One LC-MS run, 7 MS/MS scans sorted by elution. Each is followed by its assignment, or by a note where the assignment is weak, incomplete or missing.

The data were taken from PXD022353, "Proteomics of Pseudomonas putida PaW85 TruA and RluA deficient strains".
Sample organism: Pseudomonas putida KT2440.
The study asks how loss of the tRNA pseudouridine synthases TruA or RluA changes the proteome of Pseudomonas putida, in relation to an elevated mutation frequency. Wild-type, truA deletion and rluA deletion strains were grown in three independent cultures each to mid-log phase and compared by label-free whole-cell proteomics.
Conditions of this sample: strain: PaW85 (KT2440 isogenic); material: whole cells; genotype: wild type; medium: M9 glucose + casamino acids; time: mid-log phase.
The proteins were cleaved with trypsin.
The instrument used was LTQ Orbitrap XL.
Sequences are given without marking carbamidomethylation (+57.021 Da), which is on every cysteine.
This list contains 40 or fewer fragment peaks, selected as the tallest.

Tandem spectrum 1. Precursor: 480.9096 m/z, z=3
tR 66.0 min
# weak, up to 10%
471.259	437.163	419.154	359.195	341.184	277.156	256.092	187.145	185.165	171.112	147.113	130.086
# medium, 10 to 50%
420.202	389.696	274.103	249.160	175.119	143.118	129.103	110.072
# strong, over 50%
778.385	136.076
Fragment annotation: 147.113 y1 +K, 359.195 y3 +PD, 778.385 y7, 389.696 y7^2+, 277.156 b2 +IY, 129.103 y1-18, 130.086 y1-17, 341.184 y3-18, 249.160 a2, 256.092 internal GDT-18, 274.103 internal GDT, 420.202 internal PGHQ, 110.072 immonium H, 136.076 immonium Y
Possible identities:
1) IYGDTIPGHQPDK: 90%

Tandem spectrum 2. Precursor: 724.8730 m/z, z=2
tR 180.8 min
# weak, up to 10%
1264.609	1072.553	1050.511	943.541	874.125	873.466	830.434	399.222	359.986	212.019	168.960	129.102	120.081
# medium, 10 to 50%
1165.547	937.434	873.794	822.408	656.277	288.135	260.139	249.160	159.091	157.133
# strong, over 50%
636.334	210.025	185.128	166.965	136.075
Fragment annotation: 636.334 y6, 822.408 y7 +W, 937.434 y8 +D, 1050.511 y9 +L, 1165.547 y10 +D, 1264.609 y11 +V, 185.128 b2 +IA, 399.222 b4 +VD, 129.102 y1-18, 157.133 a2, 136.075 immonium Y, 159.091 immonium W
Possible identities:
1) IAVDLDWPTYAGK: 65%
2) IAVDIDWPTYAGK: 30%
Leucine and isoleucine cannot be told apart here.

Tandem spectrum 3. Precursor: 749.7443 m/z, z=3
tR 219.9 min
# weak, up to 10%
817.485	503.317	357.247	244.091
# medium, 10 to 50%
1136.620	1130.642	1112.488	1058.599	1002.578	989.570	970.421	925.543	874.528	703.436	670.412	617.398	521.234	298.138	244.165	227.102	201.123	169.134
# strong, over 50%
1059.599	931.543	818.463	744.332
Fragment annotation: 503.317 y5, 703.436 y7 +SL, 818.463 y8 +D, 931.543 y9 +I, 1130.642 y11 +QA, 670.412 b6, 817.485 b7 +F, 1002.578 b9 +GQ, 201.123 a2, 244.091 internal QD
Possible identities:
1) DLKLTVFGQDQAIDSLATAIK: 90%
Probable co-eluting peptide: SHYGVEAPEAAFDSAVLFLPK (3+, m/z 750.05): 244.165 y2, 357.247 y3, 617.398 y5, 744.332 b7, 970.421 b9, 989.570 y9

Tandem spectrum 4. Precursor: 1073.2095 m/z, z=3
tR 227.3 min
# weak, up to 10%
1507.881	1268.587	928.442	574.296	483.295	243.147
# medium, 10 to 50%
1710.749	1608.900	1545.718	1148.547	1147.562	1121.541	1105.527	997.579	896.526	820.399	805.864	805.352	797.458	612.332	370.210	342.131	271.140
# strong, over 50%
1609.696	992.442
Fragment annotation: 574.296 y5, 820.399 y7 +VM(+15.99), 992.442 y9 +GD, 1105.527 y10 +L, 1268.587 y11 +Y, 1609.696 y14 +PED, 805.352 y14^2+, 1710.749 y15 +T, 271.140 b4, 370.210 b5 +V, 483.295 b6 +L, 612.332 b7 +E, 1507.881 b15, 1608.900 b16 +T, 928.442 y9-64, 1545.718 y14-64, 243.147 a4, 342.131 internal PED
Possible identities:
1) GGGVVLEPIMKVEVVTPEDYLGDVM(+15.99)GDLNR: 90%

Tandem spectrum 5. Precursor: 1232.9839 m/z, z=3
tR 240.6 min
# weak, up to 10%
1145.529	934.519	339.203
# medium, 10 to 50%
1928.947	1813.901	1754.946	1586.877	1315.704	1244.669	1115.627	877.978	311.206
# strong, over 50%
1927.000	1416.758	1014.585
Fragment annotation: 1014.585 y9, 1115.627 y10 +T, 1244.669 y11 +E, 1315.704 y12 +A, 1416.758 y13 +T, 1754.946 y17, 877.978 y17^2+, 934.519 y18^2+ +L, 339.203 internal LPAG
Possible identities:
1) GTVLNLSLGFSHPVDYELPAGITAETPSQTDILIK: 60%

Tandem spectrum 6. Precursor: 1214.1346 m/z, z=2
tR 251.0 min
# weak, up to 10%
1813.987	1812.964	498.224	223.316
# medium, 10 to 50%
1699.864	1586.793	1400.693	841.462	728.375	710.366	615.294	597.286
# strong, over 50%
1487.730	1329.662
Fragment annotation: 1329.662 y12, 1400.693 y13 +A, 1487.730 y14 +S, 1586.793 y15 +V, 1699.864 y16 +L, 1812.964 y17 +I, 615.294 b6, 728.375 b7 +I, 841.462 b8 +L, 498.224 b5-18, 597.286 b6-18, 710.366 b7-18
Possible identities:
1) SLDAEVILVSAPENEVLSELSGR: 90%

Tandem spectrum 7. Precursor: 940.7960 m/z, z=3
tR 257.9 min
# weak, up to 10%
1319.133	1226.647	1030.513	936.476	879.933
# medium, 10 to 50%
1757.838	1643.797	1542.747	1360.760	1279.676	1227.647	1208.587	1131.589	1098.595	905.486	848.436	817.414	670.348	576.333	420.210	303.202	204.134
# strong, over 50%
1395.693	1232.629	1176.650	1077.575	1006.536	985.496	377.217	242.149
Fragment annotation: 420.210 y4, 670.348 y6 +HI, 817.414 y7 +F, 1030.513 y9 +NV, 1131.589 y10 +T, 1232.629 y11 +T, 1395.693 y12 +Y, 1542.747 y13 +F, 1643.797 y14 +T, 1757.838 y15 +N, 985.496 y17^2+ +VL, 1208.587 y21^2+, 242.149 b3 +ALG
Possible identities:
1) ALGYSTEEVLNTFYTTNVFHISGEK: 99%